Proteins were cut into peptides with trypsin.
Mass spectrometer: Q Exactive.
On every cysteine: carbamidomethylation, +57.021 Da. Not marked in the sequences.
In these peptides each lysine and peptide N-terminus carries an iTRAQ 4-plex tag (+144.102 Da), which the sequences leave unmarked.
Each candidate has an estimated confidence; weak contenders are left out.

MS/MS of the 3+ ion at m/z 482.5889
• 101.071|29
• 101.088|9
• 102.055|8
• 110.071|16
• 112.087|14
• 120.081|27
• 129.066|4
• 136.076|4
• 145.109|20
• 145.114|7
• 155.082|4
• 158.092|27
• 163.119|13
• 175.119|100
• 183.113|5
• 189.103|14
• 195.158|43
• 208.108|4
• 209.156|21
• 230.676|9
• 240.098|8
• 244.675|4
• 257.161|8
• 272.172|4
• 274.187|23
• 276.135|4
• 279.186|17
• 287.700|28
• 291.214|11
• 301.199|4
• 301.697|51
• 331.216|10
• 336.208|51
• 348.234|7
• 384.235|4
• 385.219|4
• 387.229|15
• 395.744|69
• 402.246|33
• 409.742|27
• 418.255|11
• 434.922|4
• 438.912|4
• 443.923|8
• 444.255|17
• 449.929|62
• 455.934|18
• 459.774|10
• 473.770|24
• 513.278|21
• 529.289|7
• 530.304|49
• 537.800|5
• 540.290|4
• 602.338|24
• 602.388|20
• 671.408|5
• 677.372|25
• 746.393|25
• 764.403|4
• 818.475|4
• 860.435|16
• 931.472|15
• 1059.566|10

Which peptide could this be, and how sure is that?
- KANS(+79.97)FQQVR (0.99)

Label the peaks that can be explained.
y1 = 175.119, y2 = 274.187, y3 = 402.246, y4 = 530.304, y5 = 677.372, b1^2 = 209.156, b2^2 = 244.675, b3 = 602.388, b3^2 = 301.697, y1-NH3 = 158.092, y2-NH3 = 257.161, y3-H2O = 384.235, y3-NH3 = 385.219, y4-NH3 = 513.278, y6-H3PO4 = 746.393, y7-H3PO4 = 860.435, y8-H3PO4 = 931.472, b4-H3PO4 = 671.408, b4-H3PO4^2 = 336.208, b5-H3PO4 = 818.475, b5-H3PO4^2 = 409.742, b6-H3PO4^2 = 473.770, b7-H3PO4^2 = 537.800, p-H3PO4^3 = 449.929, int FQ = 276.135, immonium Q = 101.071, immonium R-NH3 = 112.087, immonium F = 120.081, intact tag = 145.109